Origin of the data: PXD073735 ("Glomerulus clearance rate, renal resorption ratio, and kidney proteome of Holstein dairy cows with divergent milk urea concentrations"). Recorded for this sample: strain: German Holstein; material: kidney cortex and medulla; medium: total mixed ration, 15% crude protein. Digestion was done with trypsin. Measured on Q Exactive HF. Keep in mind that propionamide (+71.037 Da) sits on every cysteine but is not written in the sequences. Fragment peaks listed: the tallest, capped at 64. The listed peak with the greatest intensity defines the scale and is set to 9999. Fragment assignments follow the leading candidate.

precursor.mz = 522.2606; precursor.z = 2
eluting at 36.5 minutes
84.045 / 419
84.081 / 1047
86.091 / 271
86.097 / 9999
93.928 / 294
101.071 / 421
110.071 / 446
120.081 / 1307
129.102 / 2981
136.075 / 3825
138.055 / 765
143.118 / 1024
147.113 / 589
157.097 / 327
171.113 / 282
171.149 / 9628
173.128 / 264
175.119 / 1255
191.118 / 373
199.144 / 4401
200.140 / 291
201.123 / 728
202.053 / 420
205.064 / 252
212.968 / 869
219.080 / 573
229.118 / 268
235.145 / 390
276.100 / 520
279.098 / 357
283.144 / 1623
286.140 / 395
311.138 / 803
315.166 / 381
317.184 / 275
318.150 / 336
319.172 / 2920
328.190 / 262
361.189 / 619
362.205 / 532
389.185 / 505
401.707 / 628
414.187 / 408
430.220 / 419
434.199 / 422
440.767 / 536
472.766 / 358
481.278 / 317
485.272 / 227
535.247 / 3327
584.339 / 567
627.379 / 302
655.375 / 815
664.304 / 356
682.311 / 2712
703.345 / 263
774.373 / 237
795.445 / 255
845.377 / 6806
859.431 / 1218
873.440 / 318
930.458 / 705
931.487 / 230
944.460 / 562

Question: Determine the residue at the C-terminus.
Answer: Arginine, i.e. R.

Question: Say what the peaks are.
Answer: y_1 +R at 175.119, y_3 +GS at 319.172, y_4 +D at 434.199, y_5 +T at 535.247, y_6 +F at 682.311, y_7 +Y at 845.377, b_2 +VV at 199.144, b_3 +Y at 362.205, y_6-H2O at 664.304, y_7-H2O++ at 414.187, a_2 at 171.149, internal YF-CO at 283.144, internal YF at 311.138, imm F at 120.081, imm Y at 136.075

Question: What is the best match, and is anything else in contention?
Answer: VVYFTDGSR
Posterior probability: 0.99
Other contenders: none close